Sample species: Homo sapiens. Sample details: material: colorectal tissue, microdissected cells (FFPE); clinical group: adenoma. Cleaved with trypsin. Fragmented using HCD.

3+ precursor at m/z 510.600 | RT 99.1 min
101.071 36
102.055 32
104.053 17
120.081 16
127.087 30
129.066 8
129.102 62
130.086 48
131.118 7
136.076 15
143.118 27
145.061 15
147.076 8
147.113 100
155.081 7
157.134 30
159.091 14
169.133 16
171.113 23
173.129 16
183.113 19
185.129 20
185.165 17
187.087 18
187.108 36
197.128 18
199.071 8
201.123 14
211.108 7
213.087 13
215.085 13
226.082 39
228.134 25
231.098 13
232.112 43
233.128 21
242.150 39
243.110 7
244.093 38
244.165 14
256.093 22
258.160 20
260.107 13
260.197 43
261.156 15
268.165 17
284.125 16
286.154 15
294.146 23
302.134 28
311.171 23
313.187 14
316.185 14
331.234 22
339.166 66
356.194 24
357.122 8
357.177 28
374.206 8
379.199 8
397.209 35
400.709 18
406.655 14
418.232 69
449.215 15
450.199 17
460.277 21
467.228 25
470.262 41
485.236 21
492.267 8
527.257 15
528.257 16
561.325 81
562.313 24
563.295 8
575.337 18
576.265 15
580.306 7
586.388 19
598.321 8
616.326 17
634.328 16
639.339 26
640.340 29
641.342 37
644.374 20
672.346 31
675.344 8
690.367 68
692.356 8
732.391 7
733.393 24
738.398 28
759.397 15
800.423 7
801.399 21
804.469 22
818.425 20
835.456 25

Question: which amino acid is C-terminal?
K (lysine).

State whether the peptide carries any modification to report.
No modification to report.

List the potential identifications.
ENLQLNQETEAIK
Probability: 0.99
Other candidates: none close

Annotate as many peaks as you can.
101.071: imm Q, 102.055: a1, 129.102: y1-H2O, 130.086: y1-NH3, 147.113: y1, 226.082: b2-H2O, 244.093: b2, 260.197: y2, 284.125: int TEA-H2O, 302.134: int TEA, 331.234: y3, 339.166: b3-H2O, 356.194: int NLQ, 357.177: b3, 400.709: y7-H2O++, 460.277: y4, 467.228: b4-H2O, 485.236: b4, 561.325: y5, 580.306: b5-H2O, 598.321: b5, 690.367: y6, 692.356: y12-NH3++, 801.399: y7-NH3, 818.425: y7

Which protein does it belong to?
N-acetyltaurine hydrolase (PTER, Q96BW5), residues 69 to 81.

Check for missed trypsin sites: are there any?
No.